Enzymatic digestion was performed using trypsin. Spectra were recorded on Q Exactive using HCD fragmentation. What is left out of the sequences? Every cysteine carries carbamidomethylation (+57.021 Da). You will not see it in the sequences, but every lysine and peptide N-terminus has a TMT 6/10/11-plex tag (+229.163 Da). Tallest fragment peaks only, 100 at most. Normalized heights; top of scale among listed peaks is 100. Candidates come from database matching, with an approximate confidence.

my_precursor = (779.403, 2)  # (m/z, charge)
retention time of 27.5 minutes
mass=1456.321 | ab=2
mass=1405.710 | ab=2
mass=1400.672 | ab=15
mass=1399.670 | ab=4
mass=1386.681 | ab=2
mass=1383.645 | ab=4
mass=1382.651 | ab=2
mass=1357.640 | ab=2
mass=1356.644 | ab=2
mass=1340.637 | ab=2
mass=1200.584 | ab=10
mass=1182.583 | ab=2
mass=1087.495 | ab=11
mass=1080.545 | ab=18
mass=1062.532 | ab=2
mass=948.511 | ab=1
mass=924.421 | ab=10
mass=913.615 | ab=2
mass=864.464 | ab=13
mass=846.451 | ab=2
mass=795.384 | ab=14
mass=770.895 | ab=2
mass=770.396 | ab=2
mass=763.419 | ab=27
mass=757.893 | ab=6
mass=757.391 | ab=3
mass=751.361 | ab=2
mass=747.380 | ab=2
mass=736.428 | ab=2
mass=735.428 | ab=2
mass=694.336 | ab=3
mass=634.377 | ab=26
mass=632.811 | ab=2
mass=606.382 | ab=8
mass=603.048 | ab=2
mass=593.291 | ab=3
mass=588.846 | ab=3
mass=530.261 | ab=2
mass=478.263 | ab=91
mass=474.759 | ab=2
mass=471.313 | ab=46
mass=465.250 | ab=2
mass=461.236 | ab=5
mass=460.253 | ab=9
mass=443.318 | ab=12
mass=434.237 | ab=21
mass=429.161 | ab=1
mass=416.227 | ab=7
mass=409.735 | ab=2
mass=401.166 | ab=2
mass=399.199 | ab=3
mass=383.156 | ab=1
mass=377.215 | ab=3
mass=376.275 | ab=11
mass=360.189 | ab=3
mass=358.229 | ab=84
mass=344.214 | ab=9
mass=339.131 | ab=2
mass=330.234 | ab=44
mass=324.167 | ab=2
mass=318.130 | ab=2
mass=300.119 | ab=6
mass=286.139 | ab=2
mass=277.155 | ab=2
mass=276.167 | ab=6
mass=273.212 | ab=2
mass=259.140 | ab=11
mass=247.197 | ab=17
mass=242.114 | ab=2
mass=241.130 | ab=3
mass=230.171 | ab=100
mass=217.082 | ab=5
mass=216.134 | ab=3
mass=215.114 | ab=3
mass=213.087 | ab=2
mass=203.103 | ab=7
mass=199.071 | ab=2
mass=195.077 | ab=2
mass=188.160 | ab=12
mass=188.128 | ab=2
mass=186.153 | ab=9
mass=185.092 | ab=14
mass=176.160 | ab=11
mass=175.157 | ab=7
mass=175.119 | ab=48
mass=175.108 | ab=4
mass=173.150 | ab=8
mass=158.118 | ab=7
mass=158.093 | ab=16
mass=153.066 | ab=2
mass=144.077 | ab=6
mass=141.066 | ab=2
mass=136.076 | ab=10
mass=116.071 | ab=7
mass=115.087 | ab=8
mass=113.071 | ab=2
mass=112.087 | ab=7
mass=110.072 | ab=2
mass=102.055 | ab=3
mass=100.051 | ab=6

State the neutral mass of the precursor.
Take the m/z, subtract 1.00728, multiply what remains by 2, and you get 1556.791 Da.

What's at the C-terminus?
Residue: arginine (R).

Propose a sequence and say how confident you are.
* QLYETTDTTTR | 0.99

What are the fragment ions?
102.055 immonium E; 112.087 immonium R-NH3; 136.076 immonium Y; 158.093 y1-NH3+; 175.108 int(TT-CO); 175.119 y1+; 185.092 int(TT-H2O); 199.071 int(TD-H2O); 203.103 int(TT); 217.082 int(TD); 230.171 cleaved tag; 259.140 y2-NH3+; 276.167 y2+; 277.155 int(LY); 300.119 int(TTD-H2O); 318.130 int(TTD); 330.234 a1+; 358.229 b1+; 360.189 y3-NH3+; 377.215 y3+; 443.318 a2+; 460.253 y4-H2O+; 461.236 y4-NH3+; 471.313 b2+; 478.263 y4+; 593.291 y5+; 606.382 a3+; 634.377 b3+; 694.336 y6+; 735.428 a4+; 763.419 b4+; 770.396 p-H2O++; 770.895 p-NH3++; 795.384 y7+; 846.451 b5-H2O+; 864.464 b5+; 924.421 y8+; 1062.532 b7-H2O+; 1080.545 b7+; 1087.495 y9+; 1200.584 y10+

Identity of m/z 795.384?
m/z 795.384 represents y7+, namely the last 7 residues (TTDTTTR), charge 1+.

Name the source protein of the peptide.
Exportin-7 (Xpo7, Q9EPK7), residues 17 to 27.

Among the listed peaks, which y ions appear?
y1, y2, y3, y4, y5, y6, y7, y8, y9 and y10.

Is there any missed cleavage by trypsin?
None.